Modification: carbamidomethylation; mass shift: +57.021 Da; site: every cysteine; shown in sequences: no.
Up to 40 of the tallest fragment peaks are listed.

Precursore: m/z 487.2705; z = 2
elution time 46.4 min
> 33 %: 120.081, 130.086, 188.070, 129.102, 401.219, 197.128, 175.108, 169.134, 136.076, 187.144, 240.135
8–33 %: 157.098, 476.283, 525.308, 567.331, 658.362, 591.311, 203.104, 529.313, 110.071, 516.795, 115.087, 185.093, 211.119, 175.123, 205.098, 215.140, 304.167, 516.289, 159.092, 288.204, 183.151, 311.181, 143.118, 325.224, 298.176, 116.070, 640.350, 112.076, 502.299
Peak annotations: 205.098 [y1]; 304.167 [y2]; 401.219 [y3]; 529.313 [y4]; 658.362 [y5]; 203.104 [b2]; 640.350 [y5-H2O]; 185.093 [b2-H2O]; 298.176 [b3-H2O]; 175.108 [a2]; 325.224 [int. KPV]; 159.092 [imm W]
Best match: TTIEKPVW
ID confidence: very high, 99%
Molecular formula: C46H72N10O13 | Calculated mass: 972.5280 Da | Error: -1.6 ppm | Share of listed intensity explained: 25% | Cleavages seen: 6 of 7 | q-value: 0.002 | Protein match: Ceruloplasmin (CP, P00450) | Location: 82-89 | Organism: Homo sapiens | Neutral mass: 972.526 Da | Residues the ladder does not order: none

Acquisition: Sampled organism(s): Homo sapiens. Sample details: material: urine; method: Orbitrap Exploris 480, FAIMS 3 compensation voltages, 180 min gradient. Proteins were digested with trypsin. Precursors were fragmented using HCD.